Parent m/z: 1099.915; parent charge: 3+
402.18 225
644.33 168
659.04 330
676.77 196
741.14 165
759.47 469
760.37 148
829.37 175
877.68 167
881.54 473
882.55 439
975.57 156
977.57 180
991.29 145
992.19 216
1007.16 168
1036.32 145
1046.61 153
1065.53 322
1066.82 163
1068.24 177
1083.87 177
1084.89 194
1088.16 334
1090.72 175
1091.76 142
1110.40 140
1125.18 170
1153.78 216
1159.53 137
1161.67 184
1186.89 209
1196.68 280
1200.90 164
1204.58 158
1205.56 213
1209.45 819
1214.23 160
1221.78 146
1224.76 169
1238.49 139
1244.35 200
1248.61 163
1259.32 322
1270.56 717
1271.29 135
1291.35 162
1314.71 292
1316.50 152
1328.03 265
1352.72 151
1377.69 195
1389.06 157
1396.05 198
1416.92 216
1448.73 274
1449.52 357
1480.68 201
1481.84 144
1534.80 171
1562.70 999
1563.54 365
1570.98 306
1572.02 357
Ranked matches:
1. [+229.1629]-GDLEN[+0.9840]AFLNLVQC[+57.0215]IQNK[+229.1629]PLYFADR (high)
Formula: C143[13C]8H235N35[15N]2O43S
Calculated monoisotopic mass: 3296.7269 Da
Bond coverage: 15 of 23
Protein match: Annexin A2 (ANXA2, P07355)
Taxon: Homo sapiens
Measured neutral mass: 3296.723 Da
Residues the ladder does not order: G1-D2, L3-E4, A6-F7, C13-I14, N16-K17, P18-L19, F21-D23
Fragment matches: 881.54 [y7], 1352.72 [y9], 1480.68 [y10], 741.14 [y10^2+], 877.68 [y12^2+], 991.29 [y14^2+], 1270.56 [y19^2+], 1328.03 [y20^2+], 1448.73 [y22^2+], 402.18 [b2], 644.33 [b4], 759.47 [b5], 977.57 [b7], 1090.72 [b8], 1204.58 [b9], 1416.92 [b11], 1209.45 [b17^2+], 1314.71 [b19^2+], 1396.05 [b20^2+], 1562.70 [b23^2+], 1221.78 [y8-NH3], 760.37 [b5 iso1], 1091.76 [b8 iso1], 1481.84 [y10 iso1]

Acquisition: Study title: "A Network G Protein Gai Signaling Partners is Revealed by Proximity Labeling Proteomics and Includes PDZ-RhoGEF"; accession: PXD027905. Origin (species): Homo sapiens. The study used BioID2 proximity labeling in intact cells to find proteins that selectively interact with the GTP-bound (active) form of Gαi1. Biotinylated proteins from cells expressing BioID2-tagged Gαi1 constructs, including a constitutively active mutant, were compared by TMT 10-plex quantitative proteomics. All conditions are multiplexed in one pooled, fractionated sample. Enzyme: trypsin. The mass spectrometer used was Orbitrap Fusion, with CID as the fragmentation method. The fragment scans are low resolution (about ±0.5 m/z).